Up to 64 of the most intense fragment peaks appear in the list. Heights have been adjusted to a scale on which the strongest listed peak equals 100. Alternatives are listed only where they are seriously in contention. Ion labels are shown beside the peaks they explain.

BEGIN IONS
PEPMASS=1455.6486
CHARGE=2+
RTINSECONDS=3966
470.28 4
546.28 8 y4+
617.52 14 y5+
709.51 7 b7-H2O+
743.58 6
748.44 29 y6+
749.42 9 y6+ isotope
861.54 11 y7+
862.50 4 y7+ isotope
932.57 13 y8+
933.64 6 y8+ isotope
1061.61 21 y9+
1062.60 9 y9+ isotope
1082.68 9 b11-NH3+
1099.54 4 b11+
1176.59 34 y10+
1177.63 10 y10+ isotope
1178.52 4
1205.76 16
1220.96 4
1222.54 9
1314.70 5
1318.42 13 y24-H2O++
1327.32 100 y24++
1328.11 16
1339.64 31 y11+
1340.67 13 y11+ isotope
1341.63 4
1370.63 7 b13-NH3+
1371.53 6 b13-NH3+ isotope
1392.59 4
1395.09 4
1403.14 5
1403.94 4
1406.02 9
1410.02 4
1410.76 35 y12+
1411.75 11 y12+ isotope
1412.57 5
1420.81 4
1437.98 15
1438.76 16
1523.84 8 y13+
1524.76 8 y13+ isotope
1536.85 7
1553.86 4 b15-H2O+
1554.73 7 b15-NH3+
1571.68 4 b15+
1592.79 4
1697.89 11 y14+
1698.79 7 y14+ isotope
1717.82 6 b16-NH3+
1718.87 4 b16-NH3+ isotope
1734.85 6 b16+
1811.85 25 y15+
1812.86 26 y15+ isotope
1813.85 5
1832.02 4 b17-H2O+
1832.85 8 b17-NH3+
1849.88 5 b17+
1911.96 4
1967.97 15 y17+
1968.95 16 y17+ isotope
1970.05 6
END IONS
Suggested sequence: QEPLGSDSEGVNC[Propionamide]LAYDEAIMAQQDR (prob. 0.90)
Molecular formula: C119H188N34O47S2 | Precursor mass error: +0.7 ppm | Explained intensity: 78% | Bond coverage: 14 of 25 | From protein: Ubiquitin thioesterase OTUB1 (Otub1, Q7TQI3) | Location: 11-36 | Residues the ladder does not order: Q1-E2, P3-E9, G10-V11, Q23-R26

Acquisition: The sample was prepared from Mus musculus. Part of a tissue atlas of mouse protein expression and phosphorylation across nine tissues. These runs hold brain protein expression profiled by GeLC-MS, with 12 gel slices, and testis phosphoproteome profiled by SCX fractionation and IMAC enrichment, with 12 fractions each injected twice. Tissue protein extracts separated by SDS-PAGE (65 µg), gel slices digested in-gel with trypsin; phosphopeptides enriched by SCX fractionation and IMAC; LC-MS/MS on LTQ-Velos-Orbitrap. Cleavage enzyme: trypsin. These are CID spectra. Expect fragment mass errors of up to 0.5 m/z.